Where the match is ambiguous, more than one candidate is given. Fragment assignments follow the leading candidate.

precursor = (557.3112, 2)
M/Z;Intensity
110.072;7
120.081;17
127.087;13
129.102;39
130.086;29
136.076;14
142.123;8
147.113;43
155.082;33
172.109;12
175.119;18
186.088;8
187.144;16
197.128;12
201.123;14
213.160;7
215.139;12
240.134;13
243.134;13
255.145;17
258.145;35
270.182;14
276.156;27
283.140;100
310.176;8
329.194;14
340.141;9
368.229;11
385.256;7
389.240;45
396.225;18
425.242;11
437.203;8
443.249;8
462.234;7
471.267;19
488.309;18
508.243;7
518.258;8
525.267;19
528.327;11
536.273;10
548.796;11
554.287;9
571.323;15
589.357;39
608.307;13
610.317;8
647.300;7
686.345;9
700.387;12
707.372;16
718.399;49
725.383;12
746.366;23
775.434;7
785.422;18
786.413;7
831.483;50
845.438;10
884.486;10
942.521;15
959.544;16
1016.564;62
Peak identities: [(147.113, "y1 +K"), (276.156, "y2 +E"), (389.240, "y3 +L"), (488.309, "y4 +V"), (589.357, "y5 +T"), (718.399, "y6 +E"), (831.483, "y7 +L"), (959.544, "y8 +Q"), (1016.564, "y9 +G"), (155.082, "b2 +PG"), (283.140, "b3 +Q"), (396.225, "b4 +L"), (525.267, "b5 +E"), (725.383, "b7 +TV"), (129.102, "y1-H2O"), (130.086, "y1-NH3"), (258.145, "y2-H2O"), (700.387, "y6-H2O"), (942.521, "y8-NH3"), (471.267, "y8-H2O(2+)"), (508.243, "b5-NH3"), (608.307, "b6-H2O"), (707.372, "b7-H2O"), (127.087, "a2"), (255.145, "a3"), (368.229, "a4"), (548.796, "prec-NH3(2+)"), (186.088, "internal-GQ"), (201.123, "internal-TV"), (213.160, "internal-VL"), (215.139, "internal-LE-CO"), (243.134, "internal-LE"), (443.249, "internal-LETV")]
Top candidate: PGQLETVLEK (high)
PTMs: none; Share of listed intensity explained: 71%; Protein's organism: Homo sapiens; Order taken from the database: none

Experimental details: Derived from Homo sapiens. The peptide ions were fragmented by HCD.